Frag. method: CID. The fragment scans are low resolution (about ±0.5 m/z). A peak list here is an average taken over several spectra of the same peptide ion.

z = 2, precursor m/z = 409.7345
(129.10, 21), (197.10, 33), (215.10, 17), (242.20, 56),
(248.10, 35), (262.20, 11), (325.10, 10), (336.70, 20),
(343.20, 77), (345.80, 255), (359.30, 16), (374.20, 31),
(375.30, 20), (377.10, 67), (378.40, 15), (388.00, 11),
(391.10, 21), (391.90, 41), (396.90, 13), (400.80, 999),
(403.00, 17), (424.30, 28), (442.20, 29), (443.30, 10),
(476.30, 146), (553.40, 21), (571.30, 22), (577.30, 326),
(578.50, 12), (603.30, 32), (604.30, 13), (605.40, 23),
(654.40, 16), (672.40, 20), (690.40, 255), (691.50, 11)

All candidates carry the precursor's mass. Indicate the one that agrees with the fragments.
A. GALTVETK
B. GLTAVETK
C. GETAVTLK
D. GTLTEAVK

Best fit: A
Matched b and y ions per candidate: 12 for A, 8 for B, 2 for C and 1 for D.

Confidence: confident, 99%
Matched peaks: 242.20 (b3+) | 248.10 (y2+) | 343.20 (b4+) | 345.80 (y6++) | 377.10 (y3+) | 400.80 (parent-H2O++) | 424.30 (b5-H2O+) | 442.20 (b5+) | 443.30 (b5+ iso1) | 476.30 (y4+) | 553.40 (b6-H2O+) | 571.30 (b6+) | 577.30 (y5+) | 690.40 (y6+) | 691.50 (y6+ iso1)